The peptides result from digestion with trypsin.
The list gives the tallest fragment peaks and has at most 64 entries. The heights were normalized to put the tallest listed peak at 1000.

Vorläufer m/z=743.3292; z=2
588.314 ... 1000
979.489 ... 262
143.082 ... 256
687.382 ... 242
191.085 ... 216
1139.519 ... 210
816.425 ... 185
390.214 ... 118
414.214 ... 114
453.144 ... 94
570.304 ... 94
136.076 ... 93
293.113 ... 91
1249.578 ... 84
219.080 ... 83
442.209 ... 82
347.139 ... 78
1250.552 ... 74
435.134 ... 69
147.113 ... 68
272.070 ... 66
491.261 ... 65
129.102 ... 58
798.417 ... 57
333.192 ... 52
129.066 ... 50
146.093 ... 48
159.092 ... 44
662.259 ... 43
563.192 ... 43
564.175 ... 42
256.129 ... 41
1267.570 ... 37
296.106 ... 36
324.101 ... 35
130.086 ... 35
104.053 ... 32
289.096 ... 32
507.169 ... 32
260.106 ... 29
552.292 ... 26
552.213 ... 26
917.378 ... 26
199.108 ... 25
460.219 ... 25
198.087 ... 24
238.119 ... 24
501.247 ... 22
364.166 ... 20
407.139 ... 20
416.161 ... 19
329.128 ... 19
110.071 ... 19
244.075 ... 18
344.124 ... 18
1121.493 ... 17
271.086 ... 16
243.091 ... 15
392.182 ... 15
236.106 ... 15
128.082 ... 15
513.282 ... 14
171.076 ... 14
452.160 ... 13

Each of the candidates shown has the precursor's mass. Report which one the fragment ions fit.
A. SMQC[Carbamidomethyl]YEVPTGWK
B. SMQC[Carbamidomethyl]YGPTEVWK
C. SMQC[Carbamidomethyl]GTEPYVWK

SMQC[Carbamidomethyl]YEVPTGWK, option A. The matched b and y ions number 13 for A, 9 for B and 8 for C.

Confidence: 0.99
Assignments:
| m/z | ion |
|---|---|
| 588.314 | y5 |
| 979.489 | y8 |
| 687.382 | y6 |
| 191.085 | a2 |
| 1139.519 | y9 |
| 816.425 | y7 |
| 390.214 | y3 |
| 453.144 | internal C[Carbamidomethyl]YE |
| 570.304 | y5-H2O |
| 136.076 | immonium Y |
| 293.113 | internal YE |
| 1249.578 | y10-H2O |
| 219.080 | b2 |
| 442.209 | internal PTGW |
| 347.139 | b3 |
| 1250.552 | y10-NH3 |
| 435.134 | internal C[Carbamidomethyl]YE-H2O |
| 147.113 | y1 |
| 491.261 | y4 |
| 129.102 | y1-H2O |
| 798.417 | y7-H2O |
| 333.192 | y2 |
| 159.092 | immonium W |
| 256.129 | internal PTG |
| 1267.570 | y10 |
| 296.106 | internal C[Carbamidomethyl]Y-CO |
| 324.101 | internal C[Carbamidomethyl]Y |
| 130.086 | y1-NH3 |
| 104.053 | immonium M |
| 289.096 | internal QC[Carbamidomethyl] |
| 507.169 | b4 |
| 260.106 | internal MQ |
| 552.213 | internal C[Carbamidomethyl]YEV |
| 199.108 | internal PT |
| 238.119 | internal PTG-H2O |
| 329.128 | b3-H2O |
| 392.182 | internal YEV |
| 452.160 | internal QC[Carbamidomethyl]Y |